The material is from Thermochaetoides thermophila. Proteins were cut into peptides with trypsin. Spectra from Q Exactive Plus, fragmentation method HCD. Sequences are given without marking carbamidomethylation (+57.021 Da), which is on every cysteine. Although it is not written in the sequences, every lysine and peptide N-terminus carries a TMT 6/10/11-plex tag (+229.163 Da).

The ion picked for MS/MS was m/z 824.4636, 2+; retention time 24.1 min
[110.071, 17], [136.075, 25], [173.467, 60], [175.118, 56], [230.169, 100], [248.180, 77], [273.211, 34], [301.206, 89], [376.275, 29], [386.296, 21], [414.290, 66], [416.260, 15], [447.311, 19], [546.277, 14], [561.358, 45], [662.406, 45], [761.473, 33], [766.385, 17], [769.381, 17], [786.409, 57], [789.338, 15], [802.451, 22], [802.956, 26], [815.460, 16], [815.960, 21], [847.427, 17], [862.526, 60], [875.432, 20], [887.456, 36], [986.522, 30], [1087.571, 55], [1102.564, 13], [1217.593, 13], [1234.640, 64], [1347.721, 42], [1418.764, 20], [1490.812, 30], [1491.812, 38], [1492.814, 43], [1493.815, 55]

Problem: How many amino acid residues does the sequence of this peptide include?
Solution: 13 residues.

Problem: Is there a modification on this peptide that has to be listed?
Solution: None.

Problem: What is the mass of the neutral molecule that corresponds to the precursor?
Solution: It is 1646.913 Da, since (m/z − 1.00728) × 2 gives that value.

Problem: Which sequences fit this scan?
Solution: AIFTVTPGSEQIR
Match confidence: near certain, 99%

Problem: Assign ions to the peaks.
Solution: {"y1+": 175.118, "tag ion": 230.169, "a1+": 273.211, "b1+": 301.206, "a2+": 386.296, "b2+": 414.290, "y3+": 416.260, "b3+": 561.358, "b4+": 662.406, "b5+": 761.473, "y7-NH3+": 769.381, "y7+": 786.409, "parent-H2O++": 815.460, "parent-H2O++ M+1": 815.960, "b6+": 862.526, "y8+": 887.456, "y9+": 986.522, "y10+": 1087.571, "y11+": 1234.640, "y12+": 1347.721}